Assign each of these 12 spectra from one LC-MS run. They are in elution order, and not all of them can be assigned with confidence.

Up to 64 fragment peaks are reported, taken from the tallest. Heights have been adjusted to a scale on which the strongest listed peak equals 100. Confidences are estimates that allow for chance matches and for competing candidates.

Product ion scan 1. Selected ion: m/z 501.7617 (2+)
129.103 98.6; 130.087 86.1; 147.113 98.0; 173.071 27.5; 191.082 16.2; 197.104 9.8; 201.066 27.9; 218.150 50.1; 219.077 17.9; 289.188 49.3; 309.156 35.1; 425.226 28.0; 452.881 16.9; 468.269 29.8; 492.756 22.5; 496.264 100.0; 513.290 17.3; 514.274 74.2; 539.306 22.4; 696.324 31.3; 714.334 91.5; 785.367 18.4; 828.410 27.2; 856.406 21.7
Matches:
1. RGPGGAW(+31.99)AAK (confidence 0.90)
Precursor error: +4.6 ppm; Bond coverage: 5 of 9; Order taken from the database: R1-G5
Assignments: 147.113 [y1] | 218.150 [y2] | 289.188 [y3] | 425.226 [b5] | 496.264 [b6] | 714.334 [b7] | 785.367 [b8] | 856.406 [b9] | 129.103 [y1-H2O] | 130.087 [y1-NH3] | 197.104 [b2-NH3] | 696.324 [b7-H2O] | 468.269 [a6] | 828.410 [a9] | 492.756 [p-H2O 2+]

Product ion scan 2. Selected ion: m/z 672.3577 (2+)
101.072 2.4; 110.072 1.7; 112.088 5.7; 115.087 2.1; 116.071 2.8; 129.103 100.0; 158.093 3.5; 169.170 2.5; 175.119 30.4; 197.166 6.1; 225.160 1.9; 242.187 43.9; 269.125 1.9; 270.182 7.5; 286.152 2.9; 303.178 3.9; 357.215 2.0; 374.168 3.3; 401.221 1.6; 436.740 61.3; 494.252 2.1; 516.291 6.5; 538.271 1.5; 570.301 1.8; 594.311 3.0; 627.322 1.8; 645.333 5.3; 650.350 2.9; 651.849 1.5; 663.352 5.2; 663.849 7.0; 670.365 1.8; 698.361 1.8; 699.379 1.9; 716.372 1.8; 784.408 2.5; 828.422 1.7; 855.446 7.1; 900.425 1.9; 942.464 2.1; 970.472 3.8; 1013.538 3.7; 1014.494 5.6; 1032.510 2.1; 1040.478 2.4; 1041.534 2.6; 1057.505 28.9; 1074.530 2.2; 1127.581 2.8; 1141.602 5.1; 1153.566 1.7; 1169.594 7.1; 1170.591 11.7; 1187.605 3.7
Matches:
1. (+57.02)-VISDARENVQR (confidence 0.90)
Precursor error: +4.1 ppm; Bond coverage: 10 of 10; Order taken from the database: none
Assignments: 175.119 [y1] | 303.178 [y2] | 516.291 [y4] | 645.333 [y5] | 401.221 [y6 2+] | 436.740 [y7 2+] | 494.252 [y8 2+] | 1074.530 [y9] | 1187.605 [y10] | 594.311 [y10 2+] | 270.182 [b2] | 357.215 [b3] | 699.379 [b6] | 828.422 [b7] | 942.464 [b8] | 1041.534 [b9] | 1169.594 [b10] | 158.093 [y1-NH3] | 286.152 [y2-NH3] | 627.322 [y5-H2O] | 784.408 [y6-NH3] | 855.446 [y7-NH3] | 970.472 [y8-NH3] | 1057.505 [y9-NH3] | 1170.591 [y10-NH3] | 129.103 [a1] | 242.187 [a2] | 1013.538 [a9] | 1141.602 [a10] | 663.352 [p-H2O 2+] | 663.849 [p-NH3 2+] | 101.072 [Q immonium] | 112.088 [R-NH3 immonium]

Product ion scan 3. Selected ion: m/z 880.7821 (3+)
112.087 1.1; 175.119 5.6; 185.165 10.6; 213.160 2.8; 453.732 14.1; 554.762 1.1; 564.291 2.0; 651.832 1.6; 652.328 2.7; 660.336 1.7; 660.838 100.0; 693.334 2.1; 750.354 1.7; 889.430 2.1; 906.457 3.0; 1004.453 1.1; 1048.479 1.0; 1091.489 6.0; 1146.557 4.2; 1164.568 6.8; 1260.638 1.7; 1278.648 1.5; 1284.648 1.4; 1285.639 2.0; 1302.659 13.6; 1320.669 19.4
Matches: not identified

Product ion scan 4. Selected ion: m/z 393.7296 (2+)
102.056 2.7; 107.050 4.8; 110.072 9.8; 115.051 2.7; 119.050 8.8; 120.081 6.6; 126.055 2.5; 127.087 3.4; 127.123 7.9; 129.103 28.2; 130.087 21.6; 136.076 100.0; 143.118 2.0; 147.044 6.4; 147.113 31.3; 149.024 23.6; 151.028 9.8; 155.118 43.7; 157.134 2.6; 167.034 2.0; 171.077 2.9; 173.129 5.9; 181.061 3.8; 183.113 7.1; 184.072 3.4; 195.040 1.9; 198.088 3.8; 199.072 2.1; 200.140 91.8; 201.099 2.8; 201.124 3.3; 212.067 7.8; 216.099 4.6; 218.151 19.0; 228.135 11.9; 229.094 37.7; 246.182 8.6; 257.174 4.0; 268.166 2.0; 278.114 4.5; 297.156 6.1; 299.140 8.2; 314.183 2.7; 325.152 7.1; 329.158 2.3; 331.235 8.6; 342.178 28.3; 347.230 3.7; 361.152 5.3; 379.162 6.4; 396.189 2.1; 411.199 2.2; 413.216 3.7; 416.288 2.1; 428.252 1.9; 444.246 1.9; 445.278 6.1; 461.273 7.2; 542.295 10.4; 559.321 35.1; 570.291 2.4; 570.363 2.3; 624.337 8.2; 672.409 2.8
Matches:
1. (+57.02)-GLNNLAK (confidence 0.90)
Precursor error: +6.5 ppm; Bond coverage: 6 of 6; Source protein: Decorin (DCN, O46542); Order taken from the database: none
Assignments: 147.113 [y1] | 218.151 [y2] | 331.235 [y3] | 445.278 [y4] | 559.321 [y5] | 672.409 [y6] | 115.051 [b1] | 228.135 [b2] | 342.178 [b3] | 129.103 [y1-H2O] | 130.087 [y1-NH3] | 201.124 [y2-NH3] | 428.252 [y4-NH3] | 542.295 [y5-NH3] | 325.152 [b3-NH3] | 200.140 [a2] | 314.183 [a3] | 413.216 [internal-NNLA]

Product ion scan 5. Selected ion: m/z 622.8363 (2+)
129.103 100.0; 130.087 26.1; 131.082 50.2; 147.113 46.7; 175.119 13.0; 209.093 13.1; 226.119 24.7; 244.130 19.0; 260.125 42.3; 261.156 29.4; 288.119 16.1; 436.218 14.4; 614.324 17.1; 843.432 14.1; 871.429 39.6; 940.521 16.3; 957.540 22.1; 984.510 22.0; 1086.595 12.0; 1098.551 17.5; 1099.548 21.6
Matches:
1. KDNKQE(+57.02)AINK (confidence 0.70)
Assignments: 147.113 [y1] | 261.156 [y2] | 244.130 [b2] | 614.324 [b5] | 871.429 [b7] | 436.218 [b7 2+] | 984.510 [b8] | 1098.551 [b9] | 129.103 [y1-H2O] | 130.087 [y1-NH3] | 1099.548 [y9-NH3] | 226.119 [b2-H2O] | 843.432 [a7]

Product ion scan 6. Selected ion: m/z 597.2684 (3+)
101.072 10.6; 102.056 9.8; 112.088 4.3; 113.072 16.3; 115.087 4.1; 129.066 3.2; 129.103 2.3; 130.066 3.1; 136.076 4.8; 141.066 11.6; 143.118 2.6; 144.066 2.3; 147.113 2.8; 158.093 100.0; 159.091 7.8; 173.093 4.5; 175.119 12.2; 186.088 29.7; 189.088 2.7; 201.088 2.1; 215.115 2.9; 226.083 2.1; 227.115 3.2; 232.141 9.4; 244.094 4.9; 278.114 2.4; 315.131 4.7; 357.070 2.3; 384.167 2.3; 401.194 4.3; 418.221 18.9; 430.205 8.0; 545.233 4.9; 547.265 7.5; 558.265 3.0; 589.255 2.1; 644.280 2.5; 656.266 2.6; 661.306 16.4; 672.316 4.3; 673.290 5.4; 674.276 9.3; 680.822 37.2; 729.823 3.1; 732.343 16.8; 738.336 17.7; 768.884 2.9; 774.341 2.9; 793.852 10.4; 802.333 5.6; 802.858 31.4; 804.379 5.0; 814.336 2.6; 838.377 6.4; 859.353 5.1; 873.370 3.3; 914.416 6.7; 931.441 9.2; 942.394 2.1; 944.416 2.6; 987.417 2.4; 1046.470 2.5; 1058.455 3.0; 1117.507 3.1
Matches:
1. (+57.02)-GAEDSRADQAANEWGR (confidence 0.90)
Precursor error: +3.2 ppm; Bond coverage: 14 of 15; Order taken from the database: S5-R6
Assignments: 175.119 [y1] | 232.141 [y2] | 418.221 [y3] | 547.265 [y4] | 661.306 [y5] | 732.343 [y6] | 931.441 [y8] | 1046.470 [y9] | 1117.507 [y10] | 680.822 [y12 2+] | 738.336 [y13 2+] | 802.858 [y14 2+] | 838.377 [y15 2+] | 186.088 [b2] | 315.131 [b3] | 673.290 [b6] | 859.353 [b8] | 987.417 [b9] | 1058.455 [b10] | 215.115 [y2-NH3] | 401.194 [y3-NH3] | 644.280 [y5-NH3] | 914.416 [y8-NH3] | 672.316 [y12-NH3 2+] | 729.823 [y13-NH3 2+] | 793.852 [y14-H2O 2+] | 656.266 [b6-NH3] | 158.093 [a2] | 173.093 [internal-AE-CO] | 201.088 [internal-AE] | 244.094 [internal-DQ] | 430.205 [internal-DSRA] | 101.072 [Q immonium] | 102.056 [E immonium] | 112.088 [R-NH3 immonium] | 159.091 [W immonium]

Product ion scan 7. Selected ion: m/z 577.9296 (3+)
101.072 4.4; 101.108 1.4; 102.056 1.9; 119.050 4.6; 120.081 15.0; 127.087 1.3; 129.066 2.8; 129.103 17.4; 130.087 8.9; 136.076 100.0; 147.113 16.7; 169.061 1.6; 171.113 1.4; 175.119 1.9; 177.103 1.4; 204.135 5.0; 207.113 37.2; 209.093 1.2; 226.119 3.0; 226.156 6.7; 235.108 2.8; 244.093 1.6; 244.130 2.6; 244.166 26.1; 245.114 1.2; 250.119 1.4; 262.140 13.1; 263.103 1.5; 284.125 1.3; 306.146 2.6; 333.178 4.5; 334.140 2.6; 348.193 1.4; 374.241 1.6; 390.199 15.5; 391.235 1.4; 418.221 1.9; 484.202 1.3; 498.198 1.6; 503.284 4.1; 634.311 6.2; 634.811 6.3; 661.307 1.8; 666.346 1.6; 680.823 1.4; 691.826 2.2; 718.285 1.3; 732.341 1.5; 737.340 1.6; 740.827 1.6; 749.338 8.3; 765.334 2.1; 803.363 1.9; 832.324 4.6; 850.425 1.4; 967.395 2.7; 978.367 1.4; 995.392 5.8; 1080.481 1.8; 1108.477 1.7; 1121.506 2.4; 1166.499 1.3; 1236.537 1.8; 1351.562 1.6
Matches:
1. AYN(+0.98)DMREANYIGADK (confidence 0.90)
Precursor error: +5.8 ppm; Bond coverage: 9 of 14; Order taken from the database: A1-Y2, M5-N9
Assignments: 147.113 [y1] | 262.140 [y2] | 333.178 [y3] | 390.199 [y4] | 503.284 [y5] | 666.346 [y6] | 634.311 [y11 2+] | 691.826 [y12 2+] | 749.338 [y13 2+] | 235.108 [b2] | 129.103 [y1-H2O] | 130.087 [y1-NH3] | 244.130 [y2-H2O] | 245.114 [y2-NH3] | 740.827 [y13-NH3 2+] | 207.113 [a2] | 101.072 [internal-GA-CO] | 129.066 [internal-GA] | 171.113 [internal-IG] | 244.093 [internal-GAD] | 101.108 [K immonium] | 102.056 [E immonium] | 136.076 [Y immonium] | 634.811 [y11 2+ iso1]

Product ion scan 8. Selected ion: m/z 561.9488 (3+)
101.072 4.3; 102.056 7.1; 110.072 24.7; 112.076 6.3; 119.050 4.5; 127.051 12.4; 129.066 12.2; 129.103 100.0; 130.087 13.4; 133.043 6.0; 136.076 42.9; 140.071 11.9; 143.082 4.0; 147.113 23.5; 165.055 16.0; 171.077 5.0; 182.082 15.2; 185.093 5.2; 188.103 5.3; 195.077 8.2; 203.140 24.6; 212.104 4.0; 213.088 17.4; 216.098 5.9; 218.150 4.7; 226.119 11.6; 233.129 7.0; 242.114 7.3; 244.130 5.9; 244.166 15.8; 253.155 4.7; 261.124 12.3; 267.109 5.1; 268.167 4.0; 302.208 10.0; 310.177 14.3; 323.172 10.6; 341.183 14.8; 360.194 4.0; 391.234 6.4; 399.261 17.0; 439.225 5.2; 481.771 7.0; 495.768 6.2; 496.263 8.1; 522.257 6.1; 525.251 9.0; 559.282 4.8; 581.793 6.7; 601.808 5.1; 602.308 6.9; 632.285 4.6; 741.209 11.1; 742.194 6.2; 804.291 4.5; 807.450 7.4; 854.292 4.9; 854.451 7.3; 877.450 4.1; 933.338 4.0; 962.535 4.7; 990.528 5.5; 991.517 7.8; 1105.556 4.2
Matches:
1. DPNH(+57.02)FRPAGLPDKY (confidence 0.25)
Assignments: 182.082 [y1] | 310.177 [y2] | 522.257 [y4] | 213.088 [b2] | 525.251 [b9 2+] | 581.793 [b10 2+] | 195.077 [b2-H2O] | 185.093 [a2] | 226.119 [internal-PAG] | 268.167 [internal-GLP] | 341.183 [internal-PDK] | 110.072 [H immonium] | 136.076 [Y immonium]

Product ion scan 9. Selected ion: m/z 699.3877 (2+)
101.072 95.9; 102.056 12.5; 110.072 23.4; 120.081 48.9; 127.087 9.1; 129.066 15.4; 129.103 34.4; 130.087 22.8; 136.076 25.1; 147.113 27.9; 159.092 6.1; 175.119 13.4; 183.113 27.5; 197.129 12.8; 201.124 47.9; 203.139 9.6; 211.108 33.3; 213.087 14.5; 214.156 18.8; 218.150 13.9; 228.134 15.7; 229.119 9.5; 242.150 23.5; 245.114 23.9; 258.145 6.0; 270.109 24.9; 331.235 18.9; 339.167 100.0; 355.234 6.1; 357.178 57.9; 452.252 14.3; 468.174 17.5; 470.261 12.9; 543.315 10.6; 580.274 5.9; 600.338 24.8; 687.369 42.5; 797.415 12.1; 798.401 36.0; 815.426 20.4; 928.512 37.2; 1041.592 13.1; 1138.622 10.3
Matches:
1. EVQLIQSGPE(+57.02)LK (confidence 0.70)
Assignments: 147.113 [y1] | 543.315 [y4] | 600.338 [y5] | 687.369 [y6] | 815.426 [y7] | 928.512 [y8] | 1041.592 [y9] | 229.119 [b2] | 357.178 [b3] | 470.261 [b4] | 129.103 [y1-H2O] | 130.087 [y1-NH3] | 797.415 [y7-H2O] | 798.401 [y7-NH3] | 211.108 [b2-H2O] | 339.167 [b3-H2O] | 452.252 [b4-H2O] | 102.056 [a1] | 201.124 [a2] | 214.156 [internal-QL-CO] | 228.134 [internal-VQ] | 242.150 [internal-QL] | 355.234 [internal-QLI] | 101.072 [Q immonium]

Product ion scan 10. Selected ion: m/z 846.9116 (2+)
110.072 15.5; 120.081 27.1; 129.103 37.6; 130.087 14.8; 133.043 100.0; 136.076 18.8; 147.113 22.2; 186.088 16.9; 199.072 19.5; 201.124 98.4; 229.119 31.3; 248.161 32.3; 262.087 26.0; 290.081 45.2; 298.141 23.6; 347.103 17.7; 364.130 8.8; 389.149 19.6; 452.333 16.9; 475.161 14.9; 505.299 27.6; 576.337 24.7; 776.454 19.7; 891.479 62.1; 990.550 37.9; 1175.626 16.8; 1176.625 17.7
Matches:
1. DIC(+57.02)EGQVN(+0.98)SLAGSITK (confidence 0.99)
Precursor error: +3.0 ppm; Bond coverage: 10 of 15; Source protein: Complement C3 (C3, F7BTW7); Order taken from the database: D1-I2, G5-Q6, S9-L10, G12-I14
Assignments: 147.113 [y1] | 248.161 [y2] | 505.299 [y5] | 576.337 [y6] | 776.454 [y8] | 891.479 [y9] | 990.550 [y10] | 1175.626 [y12] | 229.119 [b2] | 389.149 [b3] | 129.103 [y1-H2O] | 130.087 [y1-NH3] | 201.124 [a2] | 186.088 [internal-GQ] | 262.087 [internal-C(+57.02)E-CO] | 290.081 [internal-C(+57.02)E] | 347.103 [internal-C(+57.02)EG] | 475.161 [internal-C(+57.02)EGQ] | 133.043 [C(cam) immonium] | 1176.625 [y12 iso1]

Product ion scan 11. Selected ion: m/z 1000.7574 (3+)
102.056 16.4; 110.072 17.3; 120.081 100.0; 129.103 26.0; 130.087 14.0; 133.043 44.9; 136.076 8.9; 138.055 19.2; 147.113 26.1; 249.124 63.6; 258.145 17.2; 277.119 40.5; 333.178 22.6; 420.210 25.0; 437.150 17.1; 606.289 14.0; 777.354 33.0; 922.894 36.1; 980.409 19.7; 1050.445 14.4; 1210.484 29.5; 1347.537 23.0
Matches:
1. FEC(+57.02)SSGLM(+15.99)LDGPTEIHC(+57.02)SADGNWSGEK (confidence 0.90)
Precursor error: +4.4 ppm; Bond coverage: 12 of 26; Source protein: Complement factor H (CFH, F7E3H8); Order taken from the database: F1-E2, S4-L9, G11-I15, S18-D20, G21-N22, G25-E26
Assignments: 147.113 [y1] | 333.178 [y3] | 420.210 [y4] | 606.289 [y5] | 777.354 [y7] | 1050.445 [y10] | 1210.484 [y11] | 1347.537 [y12] | 922.894 [y17 2+] | 980.409 [y18 2+] | 277.119 [b2] | 437.150 [b3] | 129.103 [y1-H2O] | 130.087 [y1-NH3] | 258.145 [y2-H2O] | 249.124 [a2] | 102.056 [E immonium] | 110.072 [H immonium] | 120.081 [F immonium] | 133.043 [C(cam) immonium]

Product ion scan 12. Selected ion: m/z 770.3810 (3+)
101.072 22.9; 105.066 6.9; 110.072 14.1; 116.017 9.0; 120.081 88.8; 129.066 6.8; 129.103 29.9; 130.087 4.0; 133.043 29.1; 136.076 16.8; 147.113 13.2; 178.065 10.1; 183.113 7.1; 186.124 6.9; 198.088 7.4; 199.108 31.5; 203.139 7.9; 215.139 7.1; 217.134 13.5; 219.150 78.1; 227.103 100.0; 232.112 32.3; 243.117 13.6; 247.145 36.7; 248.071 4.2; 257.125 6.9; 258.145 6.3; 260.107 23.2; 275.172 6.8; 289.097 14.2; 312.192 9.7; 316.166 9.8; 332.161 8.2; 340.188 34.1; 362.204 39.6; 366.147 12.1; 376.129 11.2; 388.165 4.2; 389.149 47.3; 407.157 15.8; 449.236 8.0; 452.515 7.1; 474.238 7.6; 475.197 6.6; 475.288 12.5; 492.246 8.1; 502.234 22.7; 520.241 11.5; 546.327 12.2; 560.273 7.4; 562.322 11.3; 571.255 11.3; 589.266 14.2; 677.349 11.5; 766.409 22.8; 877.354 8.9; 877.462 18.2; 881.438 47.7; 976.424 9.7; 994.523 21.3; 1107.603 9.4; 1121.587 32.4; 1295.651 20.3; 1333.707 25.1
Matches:
1. C(+57.02)VEISC(+57.02)QVPEILN(+0.98)GYAISQK (confidence 0.99)
Precursor error: +5.7 ppm; Bond coverage: 15 of 19; Source protein: Complement factor H (CFH, F7E3H8); Order taken from the database: C1-V2, C6-Q7, P9-E10, G14-Y15
Assignments: 147.113 [y1] | 275.172 [y2] | 362.204 [y3] | 475.288 [y4] | 546.327 [y5] | 766.409 [y7] | 881.438 [y8] | 994.523 [y9] | 1107.603 [y10] | 1333.707 [y12] | 260.107 [b2] | 389.149 [b3] | 502.234 [b4] | 589.266 [b5] | 877.354 [b7] | 976.424 [b8] | 129.103 [y1-H2O] | 130.087 [y1-NH3] | 258.145 [y2-NH3] | 571.255 [b5-H2O] | 133.043 [a1] | 232.112 [a2] | 474.238 [a4] | 340.188 [internal-PEI] | 376.129 [internal-SC(+57.02)Q] | 388.165 [internal-C(+57.02)QV] | 407.157 [internal-N(+0.98)GYA] | 475.197 [internal-SC(+57.02)QV] | 101.072 [Q immonium] | 136.076 [Y immonium]

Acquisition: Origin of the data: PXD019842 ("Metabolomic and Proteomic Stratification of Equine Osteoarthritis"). The sample comes from Equus caballus. Sample conditions: material: synovial fluid; extract: ProteoMiner depleted. The peptides result from digestion with trypsin. The instrument was Q Exactive.